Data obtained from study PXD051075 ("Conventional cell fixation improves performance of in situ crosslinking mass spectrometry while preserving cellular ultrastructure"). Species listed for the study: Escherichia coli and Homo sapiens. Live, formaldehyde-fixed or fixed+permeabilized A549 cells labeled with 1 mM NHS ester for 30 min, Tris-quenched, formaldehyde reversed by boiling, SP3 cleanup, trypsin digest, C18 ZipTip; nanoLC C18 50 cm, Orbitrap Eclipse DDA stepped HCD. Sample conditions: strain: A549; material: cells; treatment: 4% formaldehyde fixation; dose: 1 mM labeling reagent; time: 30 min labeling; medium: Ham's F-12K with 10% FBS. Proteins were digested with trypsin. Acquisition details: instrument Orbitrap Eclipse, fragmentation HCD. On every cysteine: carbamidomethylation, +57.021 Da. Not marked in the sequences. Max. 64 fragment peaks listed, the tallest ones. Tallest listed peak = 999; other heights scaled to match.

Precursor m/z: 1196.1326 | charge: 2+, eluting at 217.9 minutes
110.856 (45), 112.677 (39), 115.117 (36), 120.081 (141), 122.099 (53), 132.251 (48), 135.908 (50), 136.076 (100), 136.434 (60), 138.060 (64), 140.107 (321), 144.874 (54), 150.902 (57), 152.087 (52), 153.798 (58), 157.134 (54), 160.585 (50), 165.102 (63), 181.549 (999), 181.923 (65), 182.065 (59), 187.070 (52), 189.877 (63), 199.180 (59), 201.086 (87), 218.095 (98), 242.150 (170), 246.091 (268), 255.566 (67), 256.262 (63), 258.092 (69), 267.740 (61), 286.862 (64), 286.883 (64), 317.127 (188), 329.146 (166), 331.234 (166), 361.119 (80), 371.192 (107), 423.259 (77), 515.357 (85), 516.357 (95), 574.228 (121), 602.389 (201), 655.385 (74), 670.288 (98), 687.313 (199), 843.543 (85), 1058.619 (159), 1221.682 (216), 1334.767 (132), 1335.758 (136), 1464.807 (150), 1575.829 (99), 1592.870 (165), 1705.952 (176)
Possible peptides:
1) NMAEQIIQEIYSQIQSK(+56.03)K(+56.03)K	0.75
2) NMAEQIIQEIYSQIQSK(+56.03)KK(+56.03)	0.10
The fragments leave the site open.
Source protein: Transketolase (TKT, P29401)
Organism: Homo sapiens
Fragment matches (best match): 331.23 [y2], 515.36 [y3], 602.39 [y4], 1058.62 [y8], 1221.68 [y9], 1334.77 [y10], 246.09 [b2], 317.13 [b3], 574.23 [b5], 687.31 [b6], 670.29 [b6-17], 218.10 [a2], 329.15 [int. AEQ], 371.19 [int. EQI], 136.08 [immonium Y]